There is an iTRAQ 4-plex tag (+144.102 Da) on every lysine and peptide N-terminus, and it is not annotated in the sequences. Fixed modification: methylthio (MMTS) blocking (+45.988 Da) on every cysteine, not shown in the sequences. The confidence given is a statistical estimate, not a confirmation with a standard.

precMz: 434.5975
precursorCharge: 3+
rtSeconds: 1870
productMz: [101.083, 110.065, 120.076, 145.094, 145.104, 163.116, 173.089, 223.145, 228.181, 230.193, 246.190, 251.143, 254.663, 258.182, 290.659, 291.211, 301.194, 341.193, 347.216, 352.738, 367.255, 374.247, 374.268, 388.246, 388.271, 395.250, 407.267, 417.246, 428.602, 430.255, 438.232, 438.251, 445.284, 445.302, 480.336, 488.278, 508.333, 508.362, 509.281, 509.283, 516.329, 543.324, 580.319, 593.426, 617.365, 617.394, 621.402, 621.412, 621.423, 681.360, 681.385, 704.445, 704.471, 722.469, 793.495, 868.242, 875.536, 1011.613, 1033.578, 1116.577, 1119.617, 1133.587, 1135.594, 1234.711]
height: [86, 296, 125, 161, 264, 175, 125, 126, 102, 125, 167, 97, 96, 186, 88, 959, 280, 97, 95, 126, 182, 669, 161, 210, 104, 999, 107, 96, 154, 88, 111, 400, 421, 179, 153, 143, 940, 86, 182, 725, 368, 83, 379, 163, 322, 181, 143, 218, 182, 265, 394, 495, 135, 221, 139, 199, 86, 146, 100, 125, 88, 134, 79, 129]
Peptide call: LHLLTAAM(ox)K
Confidence: 0.99
Modified residues: oxidation on M8
Error: -5.7 ppm
Explained intensity: 56%
Bond coverage: 7 of 8
Measured neutral mass: 1300.771 Da
Order not fixed by the main ion series: L1-H2
Ion assignments: 230.19 (a1), 290.66 (y4^2), 291.21 (y1), 341.19 (y5^2), 352.74 (b5-H2O^2), 367.26 (a2), 374.25 (y2-CH4SO), 388.25 (b6-H2O^2), 395.25 (b2), 428.60 (precursor-H2O^3), 438.25 (y2), 445.28 (y3-CH4SO), 480.34 (a3), 508.33 (b3), 509.28 (y3), 580.32 (y4), 617.37 (y5-CH4SO), 621.42 (b4), 681.36 (y5), 704.45 (b5-H2O), 722.47 (b5), 793.50 (b6)

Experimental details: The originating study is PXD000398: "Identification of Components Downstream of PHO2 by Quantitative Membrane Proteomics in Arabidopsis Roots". Sample origin: Arabidopsis thaliana. The study searched for proteins downstream of the ubiquitin-conjugating enzyme PHO2 in Arabidopsis roots. It used iTRAQ-labelled quantitative membrane proteomics, comparing wild type and the pho2 mutant under two phosphate growth conditions, with SCX-fractionated replicate sets. Conditions of this sample: material: root; fraction: SCX fraction 48. The proteins were cleaved with trypsin. Run on TripleTOF 5600.